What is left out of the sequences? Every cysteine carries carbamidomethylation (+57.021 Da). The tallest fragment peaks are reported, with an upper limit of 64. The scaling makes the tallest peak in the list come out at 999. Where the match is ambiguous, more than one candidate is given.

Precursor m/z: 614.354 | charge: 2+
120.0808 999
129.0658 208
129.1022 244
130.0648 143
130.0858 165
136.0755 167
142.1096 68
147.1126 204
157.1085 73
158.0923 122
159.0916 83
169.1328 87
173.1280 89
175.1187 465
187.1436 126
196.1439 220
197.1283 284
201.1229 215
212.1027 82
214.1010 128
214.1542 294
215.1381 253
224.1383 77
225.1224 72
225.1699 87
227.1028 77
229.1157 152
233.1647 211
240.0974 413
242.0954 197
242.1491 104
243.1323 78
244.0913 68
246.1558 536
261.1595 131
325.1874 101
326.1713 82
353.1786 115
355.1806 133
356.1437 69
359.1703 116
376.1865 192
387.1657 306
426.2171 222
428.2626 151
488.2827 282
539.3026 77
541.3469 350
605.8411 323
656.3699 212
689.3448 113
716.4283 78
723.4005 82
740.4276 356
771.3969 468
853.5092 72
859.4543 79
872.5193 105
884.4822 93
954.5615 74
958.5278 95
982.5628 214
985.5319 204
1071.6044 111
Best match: RLLIEDLEAR
Match probability: 0.99
Formula: C53H94N16O17
Protein's organism: Mus musculus
Fragment ions: 157.11 -> y1-H2O | 158.09 -> y1-NH3 | 175.12 -> y1 | 246.16 -> y2 | 488.28 -> y4 | 605.84 -> parent-NH3²⁺ | 723.40 -> b6-NH3 | 740.43 -> b6 | 853.51 -> b7 | 954.56 -> a8 | 958.53 -> y8 | 982.56 -> b8 | 1071.60 -> y9

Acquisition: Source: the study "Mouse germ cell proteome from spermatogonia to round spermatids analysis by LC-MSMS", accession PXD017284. Sample species: Mus musculus. Conditions of this sample: material: male germ cells; time: round spermatids; fraction: fraction 1. The digest was prepared with trypsin. The spectra come from Q Exactive HF, and fragmentation was by HCD.